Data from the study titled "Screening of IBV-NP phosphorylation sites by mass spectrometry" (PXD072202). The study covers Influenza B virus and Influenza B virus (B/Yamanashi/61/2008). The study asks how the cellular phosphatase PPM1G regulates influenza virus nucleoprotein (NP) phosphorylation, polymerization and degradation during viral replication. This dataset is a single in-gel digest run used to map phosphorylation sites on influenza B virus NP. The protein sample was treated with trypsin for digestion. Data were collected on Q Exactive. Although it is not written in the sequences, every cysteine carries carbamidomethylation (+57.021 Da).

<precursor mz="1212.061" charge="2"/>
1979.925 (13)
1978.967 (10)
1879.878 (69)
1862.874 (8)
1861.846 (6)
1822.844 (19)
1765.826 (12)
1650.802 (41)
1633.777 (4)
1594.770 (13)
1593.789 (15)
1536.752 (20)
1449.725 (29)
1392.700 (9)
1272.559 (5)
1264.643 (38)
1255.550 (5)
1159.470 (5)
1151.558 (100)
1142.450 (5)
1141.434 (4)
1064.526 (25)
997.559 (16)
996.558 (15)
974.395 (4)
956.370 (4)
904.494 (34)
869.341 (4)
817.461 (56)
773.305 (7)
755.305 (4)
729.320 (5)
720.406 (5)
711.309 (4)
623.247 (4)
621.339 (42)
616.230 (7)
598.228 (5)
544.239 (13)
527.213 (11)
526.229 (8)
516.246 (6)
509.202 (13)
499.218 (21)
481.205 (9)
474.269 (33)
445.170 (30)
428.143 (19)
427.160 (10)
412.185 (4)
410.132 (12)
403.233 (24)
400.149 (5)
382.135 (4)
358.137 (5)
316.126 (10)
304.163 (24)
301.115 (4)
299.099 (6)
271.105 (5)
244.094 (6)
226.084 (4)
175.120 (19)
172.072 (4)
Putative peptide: SGGNEVGGDGGSGQISCSPVFAVER
P(correct): 0.99
Alternatives: none
Modified residues: only the fixed ones | Molecular formula: C98H155N31O39S | Calculated monoisotopic mass: 2422.0819 Da | Matched intensity: 82% | Taxon: Influenza B
Assignments:
1979.925 (13) (none)
1978.967 (10) (none)
1879.878 (69) (y19)
1862.874 (8) (none)
1861.846 (6) (y19-H2O)
1822.844 (19) (y18)
1765.826 (12) (y17)
1650.802 (41) (y16)
1633.777 (4) (y16-NH3)
1594.770 (13) (none)
1593.789 (15) (y15)
1536.752 (20) (y14)
1449.725 (29) (y13)
1392.700 (9) (y12)
1272.559 (5) (b15)
1264.643 (38) (y11)
1255.550 (5) (none)
1159.470 (5) (b14)
1151.558 (100) (y10)
1142.450 (5) (b14-NH3)
1141.434 (4) (none)
1064.526 (25) (y9)
997.559 (16) (none)
996.558 (15) (none)
974.395 (4) (b12)
956.370 (4) (b12-H2O)
904.494 (34) (y8)
869.341 (4) (b11-H2O)
817.461 (56) (y7)
773.305 (7) (b9)
755.305 (4) (b9-H2O)
729.320 (5) (none)
720.406 (5) (y6)
711.309 (4) (none)
623.247 (4) (none)
621.339 (42) (y5)
616.230 (7) (none)
598.228 (5) (none)
544.239 (13) (b6)
527.213 (11) (b6-NH3)
526.229 (8) (b6-H2O)
516.246 (6) (a6)
509.202 (13) (none)
499.218 (21) (none)
481.205 (9) (none)
474.269 (33) (y4)
445.170 (30) (b5)
428.143 (19) (b5-NH3)
427.160 (10) (b5-H2O)
412.185 (4) (none)
410.132 (12) (none)
403.233 (24) (y3)
400.149 (5) (none)
382.135 (4) (none)
358.137 (5) (internal GGNE)
316.126 (10) (b4)
304.163 (24) (y2)
301.115 (4) (internal GNE)
299.099 (6) (b4-NH3)
271.105 (5) (none)
244.094 (6) (internal NE)
226.084 (4) (internal NE-H2O)
175.120 (19) (y1)
172.072 (4) (internal GN)